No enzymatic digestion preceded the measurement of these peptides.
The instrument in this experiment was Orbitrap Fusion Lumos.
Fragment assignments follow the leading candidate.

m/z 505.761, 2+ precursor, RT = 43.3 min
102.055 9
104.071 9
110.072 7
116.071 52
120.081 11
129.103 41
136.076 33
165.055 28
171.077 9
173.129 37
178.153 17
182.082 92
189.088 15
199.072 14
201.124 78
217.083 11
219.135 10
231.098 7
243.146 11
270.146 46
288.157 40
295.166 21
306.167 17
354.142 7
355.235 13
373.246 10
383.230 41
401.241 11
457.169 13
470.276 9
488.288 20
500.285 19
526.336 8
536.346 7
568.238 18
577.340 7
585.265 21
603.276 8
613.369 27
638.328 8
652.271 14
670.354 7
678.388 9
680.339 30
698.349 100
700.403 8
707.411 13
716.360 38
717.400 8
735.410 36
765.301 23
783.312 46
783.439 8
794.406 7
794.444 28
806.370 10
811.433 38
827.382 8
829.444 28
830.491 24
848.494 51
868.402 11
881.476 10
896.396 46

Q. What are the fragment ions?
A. 102.055 [a1], 136.076 [Y immonium], 182.082 [y1], 189.088 [a2], 199.072 [b2-H2O], 217.083 [b2], 295.166 [y2], 457.169 [b5-H2O], 536.346 [y4], 585.265 [b6-H2O], 603.276 [b6], 698.349 [b7-H2O], 707.411 [y6], 716.360 [b7], 794.444 [y7], 811.433 [b8-H2O], 829.444 [b8], 881.476 [y8]

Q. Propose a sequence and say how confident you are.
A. ESSGNKLLY
Est. probability: 0.99